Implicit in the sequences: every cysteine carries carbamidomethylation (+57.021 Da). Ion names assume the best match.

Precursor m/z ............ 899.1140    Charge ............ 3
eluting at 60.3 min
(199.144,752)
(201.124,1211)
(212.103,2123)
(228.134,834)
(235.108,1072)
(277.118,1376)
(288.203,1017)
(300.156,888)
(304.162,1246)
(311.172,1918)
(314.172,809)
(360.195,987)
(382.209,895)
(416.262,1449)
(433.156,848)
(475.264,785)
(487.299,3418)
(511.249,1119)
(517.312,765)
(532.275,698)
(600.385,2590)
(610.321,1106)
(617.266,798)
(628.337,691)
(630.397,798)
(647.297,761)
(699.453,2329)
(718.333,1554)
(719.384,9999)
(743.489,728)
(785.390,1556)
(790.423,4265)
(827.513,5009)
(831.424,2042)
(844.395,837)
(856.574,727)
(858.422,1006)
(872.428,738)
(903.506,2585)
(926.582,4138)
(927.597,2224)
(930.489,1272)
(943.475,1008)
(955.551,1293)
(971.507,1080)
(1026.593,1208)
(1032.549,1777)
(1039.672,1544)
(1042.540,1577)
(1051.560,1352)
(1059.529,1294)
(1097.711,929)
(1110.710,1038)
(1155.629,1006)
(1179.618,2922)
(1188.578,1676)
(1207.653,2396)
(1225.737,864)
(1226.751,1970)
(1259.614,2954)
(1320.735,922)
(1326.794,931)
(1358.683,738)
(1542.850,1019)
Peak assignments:
y5	475.264
y7 +PF	719.384
y7++	360.195
y8 +A	790.423
y9 +L	903.506
y10 +E	1032.549
y11 +F	1179.618
b7	628.337
b6-H2O	511.249
b7-H2O	610.321
b9-H2O	943.475
a2	201.124
Best hit: LDGAATVFWNGPMGVFELAPFAAGTR [highly likely]
Theoretical neutral mass: 2694.3264 Da
Mass error: -2.3 ppm
Matched intensity: 28%
Bonds covered: 7 of 25
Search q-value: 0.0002
Organism: Frankia alni
Precursor neutral mass: 2694.320 Da
Stretches of unproven order: L1-V7, F8-V15, P20-F21, A22-R26
Another precursor seems to contribute: VVDSGADTLLAITDTDALVQVLAQLR/3 at m/z 899.83, with b2 199.144, y2 288.203, b3 314.172, y3 416.262, y4 487.299, y5 600.385, y6 699.453, y7 827.513, b9 858.422, y8 926.582, b10 971.507, b11 1042.540, b12 1155.629, y14 1542.850

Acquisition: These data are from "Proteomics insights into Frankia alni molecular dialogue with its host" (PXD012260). Material from Frankia alni ACN14a was analysed. The peptides come from proteins digested with trypsin. Mass spectrometer: Q Exactive.